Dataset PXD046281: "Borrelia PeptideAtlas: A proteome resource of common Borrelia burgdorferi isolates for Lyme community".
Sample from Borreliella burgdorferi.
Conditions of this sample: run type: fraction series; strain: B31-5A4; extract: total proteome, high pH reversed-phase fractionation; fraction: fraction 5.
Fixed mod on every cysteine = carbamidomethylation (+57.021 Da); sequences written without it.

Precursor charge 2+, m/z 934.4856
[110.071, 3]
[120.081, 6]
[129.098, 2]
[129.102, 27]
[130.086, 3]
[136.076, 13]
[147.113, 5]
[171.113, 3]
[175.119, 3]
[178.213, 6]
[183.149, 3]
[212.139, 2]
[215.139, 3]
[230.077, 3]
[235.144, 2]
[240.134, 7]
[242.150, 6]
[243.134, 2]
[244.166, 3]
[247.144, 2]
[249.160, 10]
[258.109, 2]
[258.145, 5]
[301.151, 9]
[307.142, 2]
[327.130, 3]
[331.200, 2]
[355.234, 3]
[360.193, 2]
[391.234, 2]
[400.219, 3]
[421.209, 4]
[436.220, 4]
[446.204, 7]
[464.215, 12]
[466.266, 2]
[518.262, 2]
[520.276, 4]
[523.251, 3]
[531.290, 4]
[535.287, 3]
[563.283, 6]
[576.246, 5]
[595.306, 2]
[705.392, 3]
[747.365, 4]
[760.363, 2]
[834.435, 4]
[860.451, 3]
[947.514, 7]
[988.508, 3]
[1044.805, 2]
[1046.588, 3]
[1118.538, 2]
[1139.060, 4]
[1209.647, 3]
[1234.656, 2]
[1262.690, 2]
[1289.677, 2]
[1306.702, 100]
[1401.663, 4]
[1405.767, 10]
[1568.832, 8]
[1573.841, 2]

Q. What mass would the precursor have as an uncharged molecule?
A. 1866.957 Da, calculated as (m/z − 1.00728) × 2.

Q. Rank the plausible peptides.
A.
* (ac)-EKYVPYVIETSAGLTR: 0.90

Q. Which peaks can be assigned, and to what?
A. imm Y = 136.076; internal GL = 171.113; y1 = 175.119; internal LT = 215.139; internal AGL = 242.150; internal IE = 243.134; internal YVP = 360.193; internal KYV = 391.234; internal YVPY = 523.251; y7 = 705.392; y8 = 834.435; y9 = 947.514; y10 = 1046.588; y11 = 1209.647; y12-NH3 = 1289.677; y12 = 1306.702; y13 = 1405.767; y14 = 1568.832